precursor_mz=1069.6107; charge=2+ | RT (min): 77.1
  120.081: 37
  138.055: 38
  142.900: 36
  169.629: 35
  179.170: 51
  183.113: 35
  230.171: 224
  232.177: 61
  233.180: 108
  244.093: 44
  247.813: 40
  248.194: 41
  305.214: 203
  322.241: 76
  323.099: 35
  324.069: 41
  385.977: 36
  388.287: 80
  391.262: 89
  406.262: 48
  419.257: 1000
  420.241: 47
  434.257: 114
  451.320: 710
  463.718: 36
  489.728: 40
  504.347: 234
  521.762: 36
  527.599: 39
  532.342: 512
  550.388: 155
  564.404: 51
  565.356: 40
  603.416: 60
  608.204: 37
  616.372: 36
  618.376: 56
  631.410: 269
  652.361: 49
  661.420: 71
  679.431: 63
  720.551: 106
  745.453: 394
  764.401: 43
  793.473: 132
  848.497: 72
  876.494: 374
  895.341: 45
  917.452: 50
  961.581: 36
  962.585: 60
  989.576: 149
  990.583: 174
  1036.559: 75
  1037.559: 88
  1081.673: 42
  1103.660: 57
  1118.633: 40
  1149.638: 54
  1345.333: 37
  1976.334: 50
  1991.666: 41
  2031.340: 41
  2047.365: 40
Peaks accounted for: 451.320 = y1 | 550.388 = y2 | 679.431 = y3 | 793.473 = y4 | 1036.559 = y6 | 1149.638 = y7 | 419.257 = b1 | 532.342 = b2 | 631.410 = b3 | 745.453 = b4 | 876.494 = b5 | 989.576 = b6 | 661.420 = y3-H2O | 391.262 = a1 | 504.347 = a2 | 603.416 = a3 | 848.497 = a5 | 961.581 = a6 | 244.093 = int(NE) | 305.214 = cleaved tag | 990.583 = b6 M+1 | 1037.559 = y6 M+1
Sequence: (tmtpro)-NIVNMLINENEVK(tmtpro) 99%
Mods: a TMTpro tag on the N-terminus and a TMTpro tag on K13 | Molecular formula: C81[13C]14H162N20[15N]4O28S | Theoretical neutral mass: 2137.2062 Da | Mass error: +0.3 ppm | Bonds covered: 11 of 12 | Source protein: Dishevelled associated activator of morphogenesis 2 (Daam2, A0A0G2K988) | Organism: Rattus norvegicus

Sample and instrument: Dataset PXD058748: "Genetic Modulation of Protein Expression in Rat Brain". Source organism: Rattus norvegicus. Conditions of this sample: material: whole brain. Digestion was done with trypsin. Recorded with HCD fragmentation (instrument: Orbitrap Fusion).